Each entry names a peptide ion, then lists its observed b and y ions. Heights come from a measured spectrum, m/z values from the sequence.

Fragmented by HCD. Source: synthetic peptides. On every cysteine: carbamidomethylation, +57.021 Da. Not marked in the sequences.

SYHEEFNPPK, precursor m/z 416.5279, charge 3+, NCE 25
pic 147.113 / 5 y1
pic 171.113 / 15 y3^2+
pic 228.134 / 1 y4^2+
pic 244.166 / 32 y2
pic 323.627 / 3 b5^2+
pic 341.218 / 100 y3
pic 388.162 / 8 b3
pic 397.161 / 3 b6^2+
pic 454.183 / 3 b7^2+
pic 455.261 / 13 y4
pic 499.241 / 8 y8^2+
pic 517.204 / 10 b4
pic 580.772 / 7 y9^2+
pic 602.330 / 4 y5
pic 646.247 / 31 b5
pic 793.315 / 17 b6
pic 860.415 / 2 y7
pic 907.358 / 4 b7

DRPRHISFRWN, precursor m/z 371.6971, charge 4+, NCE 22
pic 133.061 / 15 y1
pic 221.454 / 9 b5^3+
pic 259.149 / 2 b6^3+
pic 263.148 / 3 b4^2+
pic 272.135 / 2 b2
pic 288.160 / 58 b7^3+
pic 319.140 / 4 y2
pic 331.678 / 100 b5^2+
pic 355.174 / 4 y5^2+
pic 388.220 / 27 b6^2+
pic 389.216 / 78 b9^3+
pic 411.716 / 3 y6^2+
pic 431.736 / 23 b7^2+
pic 451.243 / 32 b10^3+
pic 456.918 / 2 y10^3+
pic 475.241 / 21 y3
pic 505.270 / 2 b8^2+
pic 525.289 / 7 b4
pic 583.320 / 6 b9^2+
pic 622.310 / 37 y4
pic 709.342 / 17 y5

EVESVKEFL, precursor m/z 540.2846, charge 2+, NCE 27
pic 132.102 / 70 y1
pic 229.118 / 44 b2
pic 279.170 / 25 y2
pic 358.161 / 7 b3
pic 361.708 / 3 y6^2+
pic 408.213 / 7 y3
pic 426.229 / 9 y7^2+
pic 445.193 / 4 b4
pic 536.308 / 90 y4
pic 635.376 / 35 y5
pic 722.408 / 86 y6
pic 801.399 / 16 b7
pic 851.451 / 100 y7
pic 948.467 / 16 b8
pic 950.519 / 3 y8

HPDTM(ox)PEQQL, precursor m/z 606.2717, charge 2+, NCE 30
pic 132.102 / 8 y1
pic 235.119 / 17 b2
pic 260.160 / 22 y2
pic 299.618 / 4 b5^2+
pic 348.145 / 3 b6^2+
pic 388.219 / 7 y3
pic 412.666 / 31 b7^2+
pic 451.194 / 5 b4
pic 476.695 / 15 b8^2+
pic 540.724 / 19 b9^2+
pic 598.229 / 100 b5
pic 614.314 / 16 y5
pic 824.324 / 41 b7
pic 952.383 / 38 b8
pic 1080.442 / 9 b9

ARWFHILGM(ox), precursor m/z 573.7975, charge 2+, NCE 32
pic 166.053 / 32 y1
pic 223.075 / 52 y2
pic 228.146 / 5 b2
pic 349.680 / 89 b5^2+
pic 406.222 / 47 b6^2+
pic 414.225 / 3 b3
pic 449.243 / 5 y4
pic 462.764 / 16 b7^2+
pic 491.275 / 10 b8^2+
pic 561.293 / 16 b4
pic 586.302 / 5 y5
pic 698.352 / 100 b5
pic 811.436 / 39 b6
pic 924.520 / 17 b7
pic 981.542 / 8 b8

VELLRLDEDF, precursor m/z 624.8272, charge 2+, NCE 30
pic 166.086 / 57 y1
pic 229.118 / 100 b2
pic 281.113 / 29 y2
pic 342.202 / 18 b3
pic 542.288 / 3 b9^2+
pic 575.293 / 2 y9^2+
pic 611.388 / 20 b5
pic 638.267 / 2 y5
pic 724.472 / 6 b6
pic 794.368 / 21 y6
pic 839.499 / 19 b7
pic 907.452 / 37 y7
pic 968.541 / 27 b8
pic 1020.536 / 98 y8
pic 1083.568 / 52 b9
pic 1149.579 / 28 y9

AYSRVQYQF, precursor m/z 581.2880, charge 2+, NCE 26
pic 166.086 / 47 y1
pic 235.108 / 24 b2
pic 294.145 / 21 y2
pic 353.188 / 7 b6^2+
pic 420.722 / 14 y6^2+
pic 434.719 / 18 b7^2+
pic 457.208 / 17 y3
pic 478.241 / 9 b4
pic 498.749 / 26 b8^2+
pic 577.309 / 18 b5
pic 705.368 / 100 b6
pic 840.436 / 15 y6
pic 868.431 / 79 b7
pic 927.468 / 38 y7
pic 996.490 / 56 b8

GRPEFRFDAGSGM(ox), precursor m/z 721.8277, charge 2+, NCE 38
pic 166.053 / 21 y1
pic 214.130 / 55 b2
pic 223.075 / 12 y2
pic 310.107 / 4 y3
pic 367.128 / 1 y4
pic 372.201 / 14 b6^2+
pic 438.165 / 2 y5
pic 440.225 / 23 b4
pic 445.735 / 2 b7^2+
pic 503.249 / 100 b8^2+
pic 538.767 / 5 b9^2+
pic 567.278 / 5 b10^2+
pic 587.294 / 7 b5
pic 610.794 / 5 b11^2+
pic 639.305 / 8 b12^2+
pic 890.463 / 2 b7
pic 1003.430 / 2 y9
pic 1229.526 / 3 y11